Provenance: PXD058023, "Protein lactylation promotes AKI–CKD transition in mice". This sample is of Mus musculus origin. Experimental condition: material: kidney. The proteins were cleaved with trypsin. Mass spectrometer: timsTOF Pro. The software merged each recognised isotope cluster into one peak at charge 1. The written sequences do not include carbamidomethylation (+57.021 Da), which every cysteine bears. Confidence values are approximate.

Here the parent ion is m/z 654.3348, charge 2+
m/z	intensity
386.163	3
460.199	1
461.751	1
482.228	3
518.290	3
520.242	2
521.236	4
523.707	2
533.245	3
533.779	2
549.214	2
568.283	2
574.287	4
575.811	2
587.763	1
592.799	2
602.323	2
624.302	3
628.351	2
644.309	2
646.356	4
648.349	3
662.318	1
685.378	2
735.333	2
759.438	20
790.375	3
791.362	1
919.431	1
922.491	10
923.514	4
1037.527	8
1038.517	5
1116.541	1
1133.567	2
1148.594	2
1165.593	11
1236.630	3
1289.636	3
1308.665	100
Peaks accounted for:
  518.290 y3 +EK(+86.04)R
  646.356 y4 +Q
  759.438 y5 +L
  922.491 y6 +Y
  461.751 y6²⁺
  1037.527 y7 +D
  1165.593 y8 +Q
  1236.630 y9 +A
  386.163 b4
  662.318 b6 +YL
  790.375 b7 +Q
  919.431 b8 +E
  1133.567 b9 +K(+86.04)
  628.351 y4-H2O
  574.287 y8-H2O²⁺
  644.309 b6-H2O
  1116.541 b9-NH3
  520.242 internal-QDYL
Peptide call: AAQDYLQEK(+86.04)R
Match confidence: 90%
Could also be: none in contention
Calculated monoisotopic mass: 1306.6517 Da
Mass error: +2.5 ppm
Measured neutral mass: 1306.655 Da